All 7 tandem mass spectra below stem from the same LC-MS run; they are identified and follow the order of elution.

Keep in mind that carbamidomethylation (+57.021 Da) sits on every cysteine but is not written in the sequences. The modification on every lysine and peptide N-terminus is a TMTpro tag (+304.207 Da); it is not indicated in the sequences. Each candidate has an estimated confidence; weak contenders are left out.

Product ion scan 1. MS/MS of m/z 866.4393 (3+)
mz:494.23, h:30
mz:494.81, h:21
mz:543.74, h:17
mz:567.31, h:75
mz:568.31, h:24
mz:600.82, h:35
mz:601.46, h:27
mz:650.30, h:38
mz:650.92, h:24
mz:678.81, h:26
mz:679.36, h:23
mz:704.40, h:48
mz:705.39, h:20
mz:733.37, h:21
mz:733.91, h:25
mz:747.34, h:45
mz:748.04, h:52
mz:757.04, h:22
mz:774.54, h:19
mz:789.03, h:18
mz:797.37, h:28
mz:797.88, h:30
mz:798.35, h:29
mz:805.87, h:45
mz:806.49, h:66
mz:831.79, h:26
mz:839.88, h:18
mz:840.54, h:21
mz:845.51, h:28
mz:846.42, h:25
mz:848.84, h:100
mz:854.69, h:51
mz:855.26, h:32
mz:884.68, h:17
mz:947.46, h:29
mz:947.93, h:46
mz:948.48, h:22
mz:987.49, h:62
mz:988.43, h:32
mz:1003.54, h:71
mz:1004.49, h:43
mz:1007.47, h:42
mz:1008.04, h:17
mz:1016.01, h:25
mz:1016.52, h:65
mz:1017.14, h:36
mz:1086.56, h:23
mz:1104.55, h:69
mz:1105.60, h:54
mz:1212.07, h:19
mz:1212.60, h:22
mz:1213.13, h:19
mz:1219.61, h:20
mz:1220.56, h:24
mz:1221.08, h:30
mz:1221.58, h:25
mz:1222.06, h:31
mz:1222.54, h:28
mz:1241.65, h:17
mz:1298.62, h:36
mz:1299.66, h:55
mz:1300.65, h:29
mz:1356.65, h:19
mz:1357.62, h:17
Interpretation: FDHPADVGGVGHTGTATANELAR
Confidence in the match: secure
Bond coverage: 12 of 22
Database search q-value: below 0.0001
Peak labels:
b6++: 494.23
b7++ or y11-H2O++: 543.74
b2+: 567.31
b2+ isotope: 568.31
b9++: 600.82
y13++ or b10++: 650.30
b11++: 678.81
b3+: 704.40
b3+ isotope: 705.39
b12++ or b20+++: 747.34
y7+: 774.54
b13-H2O++: 789.03
b13++: 797.88
y17++: 805.87
y8+: 845.51
y20++: 947.93
b6+: 987.49
b6+ isotope: 988.43
y10+: 1003.54
y10+ isotope: 1004.49
y21++: 1016.01
b7+: 1086.56
y11+: 1104.55
y11+ isotope: 1105.60
b22++: 1212.60
y12+: 1241.65
y13+: 1298.62
b10+: 1299.66
b10+ isotope: 1300.65
b11+: 1356.65
b11+ isotope: 1357.62

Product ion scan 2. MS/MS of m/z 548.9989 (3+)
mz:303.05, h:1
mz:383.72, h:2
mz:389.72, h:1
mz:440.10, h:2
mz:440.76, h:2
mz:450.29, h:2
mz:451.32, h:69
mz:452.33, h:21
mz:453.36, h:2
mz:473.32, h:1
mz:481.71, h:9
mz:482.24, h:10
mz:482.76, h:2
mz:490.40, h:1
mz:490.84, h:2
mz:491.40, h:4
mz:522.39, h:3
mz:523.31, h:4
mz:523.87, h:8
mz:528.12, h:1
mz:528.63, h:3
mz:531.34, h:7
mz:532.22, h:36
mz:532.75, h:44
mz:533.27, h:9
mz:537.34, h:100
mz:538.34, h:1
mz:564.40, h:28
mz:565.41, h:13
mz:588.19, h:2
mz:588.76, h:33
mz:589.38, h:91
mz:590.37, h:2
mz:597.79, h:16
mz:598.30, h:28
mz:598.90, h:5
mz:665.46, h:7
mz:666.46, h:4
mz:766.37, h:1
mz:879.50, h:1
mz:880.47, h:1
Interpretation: TPFGATTTIK
Confidence in the match: probable
Bond coverage: 3 of 9
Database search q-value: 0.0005
Peak labels:
y1+: 451.32
y1+ isotope: 452.33
b7-H2O++: 481.71
b8-H2O++: 532.22
y2+: 564.40
y2+ isotope: 565.41
b9-H2O++: 588.76
b9++: 598.30
y3+: 665.46
y3+ isotope: 666.46

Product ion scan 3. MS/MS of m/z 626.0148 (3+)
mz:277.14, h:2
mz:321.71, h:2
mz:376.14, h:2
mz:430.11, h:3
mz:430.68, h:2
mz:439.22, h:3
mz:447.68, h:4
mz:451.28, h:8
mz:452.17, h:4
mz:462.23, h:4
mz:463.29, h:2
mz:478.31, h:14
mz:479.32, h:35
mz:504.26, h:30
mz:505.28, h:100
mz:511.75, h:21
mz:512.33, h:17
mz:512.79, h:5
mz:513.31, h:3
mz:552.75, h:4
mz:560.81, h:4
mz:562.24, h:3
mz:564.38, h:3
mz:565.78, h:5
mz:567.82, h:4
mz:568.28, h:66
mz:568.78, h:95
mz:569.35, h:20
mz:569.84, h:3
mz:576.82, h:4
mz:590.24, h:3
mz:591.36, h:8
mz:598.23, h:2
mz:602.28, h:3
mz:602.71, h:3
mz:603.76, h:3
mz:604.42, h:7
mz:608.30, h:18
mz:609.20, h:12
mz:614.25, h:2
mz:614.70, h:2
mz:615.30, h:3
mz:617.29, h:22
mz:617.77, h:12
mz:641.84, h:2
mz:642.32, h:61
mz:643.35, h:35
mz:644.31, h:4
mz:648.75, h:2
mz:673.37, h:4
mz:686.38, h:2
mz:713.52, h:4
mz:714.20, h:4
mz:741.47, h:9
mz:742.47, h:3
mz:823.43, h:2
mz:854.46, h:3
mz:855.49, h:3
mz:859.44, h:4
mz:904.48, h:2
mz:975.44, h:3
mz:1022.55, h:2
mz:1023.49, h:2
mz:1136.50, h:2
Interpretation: GDPVWYLVPDGVVR
Confidence in the match: probable
Bond coverage: 5 of 13
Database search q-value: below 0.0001
Peak labels:
b6++: 511.75
b7++: 568.78
y10++: 602.28
b8++: 617.77
y6+: 642.32
b4+: 673.37
y7+: 741.47
y7+ isotope: 742.47
y8+: 854.46
b5+: 859.44
b6+: 1022.55

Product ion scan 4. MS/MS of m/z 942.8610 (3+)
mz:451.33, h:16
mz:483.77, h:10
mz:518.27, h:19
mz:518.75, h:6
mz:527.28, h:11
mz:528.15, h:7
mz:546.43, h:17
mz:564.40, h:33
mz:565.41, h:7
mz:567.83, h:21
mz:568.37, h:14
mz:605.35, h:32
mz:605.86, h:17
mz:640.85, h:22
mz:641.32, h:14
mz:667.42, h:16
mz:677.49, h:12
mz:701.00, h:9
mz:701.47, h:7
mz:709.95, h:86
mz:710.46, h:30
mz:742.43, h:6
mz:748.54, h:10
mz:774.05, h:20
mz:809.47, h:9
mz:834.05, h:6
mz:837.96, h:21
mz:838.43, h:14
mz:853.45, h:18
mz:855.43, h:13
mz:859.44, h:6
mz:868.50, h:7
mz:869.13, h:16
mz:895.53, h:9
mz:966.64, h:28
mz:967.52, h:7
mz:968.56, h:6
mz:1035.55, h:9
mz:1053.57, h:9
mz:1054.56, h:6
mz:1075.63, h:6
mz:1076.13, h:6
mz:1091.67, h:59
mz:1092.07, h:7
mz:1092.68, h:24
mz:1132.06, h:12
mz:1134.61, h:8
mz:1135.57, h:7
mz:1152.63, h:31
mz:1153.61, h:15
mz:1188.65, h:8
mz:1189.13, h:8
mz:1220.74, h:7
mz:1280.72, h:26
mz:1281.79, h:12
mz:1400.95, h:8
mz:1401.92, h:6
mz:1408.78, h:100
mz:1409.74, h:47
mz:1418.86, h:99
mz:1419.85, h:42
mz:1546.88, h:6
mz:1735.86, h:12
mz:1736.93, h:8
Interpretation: AQYWLSVGAQPTEPVM[Oxidation]AILK
Confidence in the match: secure
Bond coverage: 15 of 19
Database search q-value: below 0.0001
Peak labels:
y1+: 451.33
b5++: 483.77
b6++: 527.28
y2-H2O+ or y7++: 546.43
y2+: 564.40
y2+ isotope: 565.41
b8++: 605.35
b9++: 640.85
b3+: 667.42
y3+: 677.49
y10-H2O++: 701.00
y10++: 709.95
y4+: 748.54
y11++: 774.05
y12++: 809.47
y13++: 837.96
b4+: 853.45
b13-H2O++: 859.44
b13++: 868.50
y5+: 895.53
b5+ or b15++: 966.64
b6-H2O+: 1035.55
b6+: 1053.57
b6+ isotope: 1054.56
b17++: 1075.63
y7+: 1091.67
b18++: 1132.06
b7-H2O+: 1134.61
b7+: 1152.63
b7+ isotope: 1153.61
b19++: 1189.13
y8+: 1220.74
b9+: 1280.72
b9+ isotope: 1281.79
b10+: 1408.78
b10+ isotope: 1409.74
y10+: 1418.86
y10+ isotope: 1419.85
y11+: 1546.88
b13+: 1735.86
b13+ isotope: 1736.93

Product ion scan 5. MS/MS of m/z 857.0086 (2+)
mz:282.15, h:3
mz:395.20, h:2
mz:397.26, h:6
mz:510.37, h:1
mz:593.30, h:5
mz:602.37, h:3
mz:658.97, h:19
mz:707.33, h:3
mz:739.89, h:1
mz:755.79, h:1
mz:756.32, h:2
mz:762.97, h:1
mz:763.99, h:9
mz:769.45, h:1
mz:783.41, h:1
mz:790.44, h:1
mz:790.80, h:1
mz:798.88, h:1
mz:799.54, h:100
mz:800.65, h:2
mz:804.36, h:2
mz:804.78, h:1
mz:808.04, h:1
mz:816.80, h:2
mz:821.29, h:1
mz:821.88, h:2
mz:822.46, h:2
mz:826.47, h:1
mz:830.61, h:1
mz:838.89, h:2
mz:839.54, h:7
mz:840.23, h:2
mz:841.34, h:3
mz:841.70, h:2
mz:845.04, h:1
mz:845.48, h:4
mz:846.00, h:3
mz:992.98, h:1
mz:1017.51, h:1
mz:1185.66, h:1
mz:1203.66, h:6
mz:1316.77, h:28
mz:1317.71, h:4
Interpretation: LALDATGASVLPLAP
Confidence in the match: probable
Bond coverage: 3 of 14
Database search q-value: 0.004
Peak labels:
y3-H2O+: 282.15
y4+: 397.26
b3+: 602.37
b10+: 1203.66
b11+: 1316.77
b11+ isotope: 1317.71

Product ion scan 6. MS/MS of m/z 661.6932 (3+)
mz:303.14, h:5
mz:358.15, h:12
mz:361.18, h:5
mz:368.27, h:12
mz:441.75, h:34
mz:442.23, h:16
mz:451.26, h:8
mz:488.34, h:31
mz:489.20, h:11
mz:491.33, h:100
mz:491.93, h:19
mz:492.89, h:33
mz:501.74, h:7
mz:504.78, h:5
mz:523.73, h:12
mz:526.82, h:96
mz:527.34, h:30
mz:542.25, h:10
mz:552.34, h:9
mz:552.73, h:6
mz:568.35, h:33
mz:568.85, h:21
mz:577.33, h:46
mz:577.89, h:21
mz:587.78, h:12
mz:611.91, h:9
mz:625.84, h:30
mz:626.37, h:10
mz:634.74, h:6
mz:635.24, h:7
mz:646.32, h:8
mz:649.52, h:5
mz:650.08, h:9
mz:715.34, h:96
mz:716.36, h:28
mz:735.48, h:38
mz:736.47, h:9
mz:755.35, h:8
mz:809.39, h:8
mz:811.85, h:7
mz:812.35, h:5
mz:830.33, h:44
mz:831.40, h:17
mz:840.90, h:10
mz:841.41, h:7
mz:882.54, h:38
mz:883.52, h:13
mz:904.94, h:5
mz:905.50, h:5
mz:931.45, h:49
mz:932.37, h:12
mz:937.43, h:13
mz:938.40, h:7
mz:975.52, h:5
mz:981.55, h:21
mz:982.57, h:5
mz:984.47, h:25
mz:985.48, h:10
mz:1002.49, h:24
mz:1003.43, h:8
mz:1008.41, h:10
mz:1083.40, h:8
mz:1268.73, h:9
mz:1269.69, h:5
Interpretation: LFVAFVATDPEWQR
Confidence in the match: secure
Bond coverage: 8 of 13
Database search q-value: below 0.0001
Peak labels:
y2+: 303.14
y5++: 358.15
b4++: 368.27
b5++: 441.75
b6++: 491.33
y8-H2O++: 492.89
y8++: 501.74
b7++: 526.82
y9-H2O++: 542.25
b8-H2O++: 568.35
b8++: 577.33
b9-H2O++: 625.84
b9++: 634.74
y5+: 715.34
y5+ isotope: 716.36
b4+: 735.48
b4+ isotope: 736.47
y6-H2O+: 812.35
y6+: 830.33
y6+ isotope: 831.40
b12++: 840.90
b5+: 882.54
b5+ isotope: 883.52
b13++: 904.94
y7+: 931.45
y7+ isotope: 932.37
b6+: 981.55
b6+ isotope: 982.57
y8-H2O+: 984.47
y8-H2O+ isotope: 985.48
y8+: 1002.49
y8+ isotope: 1003.43
b9+: 1268.73
b9+ isotope: 1269.69

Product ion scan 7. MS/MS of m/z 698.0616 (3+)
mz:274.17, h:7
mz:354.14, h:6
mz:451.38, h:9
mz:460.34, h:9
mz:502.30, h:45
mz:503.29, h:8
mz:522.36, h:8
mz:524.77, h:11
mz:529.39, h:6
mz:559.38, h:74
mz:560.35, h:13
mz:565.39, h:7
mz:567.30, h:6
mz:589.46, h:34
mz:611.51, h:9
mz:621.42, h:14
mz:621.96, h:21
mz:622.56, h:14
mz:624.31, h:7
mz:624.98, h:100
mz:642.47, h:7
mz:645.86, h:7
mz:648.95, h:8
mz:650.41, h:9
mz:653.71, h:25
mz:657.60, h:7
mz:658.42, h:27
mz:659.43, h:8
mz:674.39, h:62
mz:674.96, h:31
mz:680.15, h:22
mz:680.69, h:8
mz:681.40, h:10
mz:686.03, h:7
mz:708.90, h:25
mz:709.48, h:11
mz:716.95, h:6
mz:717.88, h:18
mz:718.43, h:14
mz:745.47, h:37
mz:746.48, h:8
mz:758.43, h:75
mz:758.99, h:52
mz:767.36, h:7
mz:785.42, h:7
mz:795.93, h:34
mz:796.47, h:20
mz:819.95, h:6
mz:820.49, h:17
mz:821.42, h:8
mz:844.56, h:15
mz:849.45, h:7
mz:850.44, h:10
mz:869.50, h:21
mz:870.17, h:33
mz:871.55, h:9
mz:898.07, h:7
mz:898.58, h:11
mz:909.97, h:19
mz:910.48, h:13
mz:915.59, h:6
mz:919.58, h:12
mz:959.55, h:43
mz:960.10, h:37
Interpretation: LMSALVEEAVSVGDLVR
Confidence in the match: secure
Bond coverage: 10 of 16
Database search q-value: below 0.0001
Peak labels:
y2+: 274.17
y4+: 502.30
y4+ isotope: 503.29
y5+: 559.38
y5+ isotope: 560.35
b8++: 589.46
b9++: 624.98
y6+: 658.42
y6+ isotope: 659.43
b10++: 674.39
b11-H2O++: 708.90
b11++: 717.88
y7+: 745.47
y7+ isotope: 746.48
b12-H2O++: 758.43
b13++: 795.93
b5+: 820.49
b5+ isotope: 821.42
y8+: 844.56
b15++: 909.97
y9+: 915.59
b6+: 919.58
b16++: 959.55

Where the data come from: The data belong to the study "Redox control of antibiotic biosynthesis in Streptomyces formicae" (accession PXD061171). The sample was prepared from Streptomyces formicae. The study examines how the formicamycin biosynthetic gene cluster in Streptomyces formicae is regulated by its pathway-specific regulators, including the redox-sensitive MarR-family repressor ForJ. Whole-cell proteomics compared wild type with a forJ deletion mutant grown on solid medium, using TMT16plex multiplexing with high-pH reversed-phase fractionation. Sample details: material: whole-cell biomass; medium: SFM agar; time: 5 days growth. The peptides result from digestion with trypsin. Recorded with CID fragmentation (instrument: Orbitrap Eclipse). Fragment tolerance: 0.5 m/z.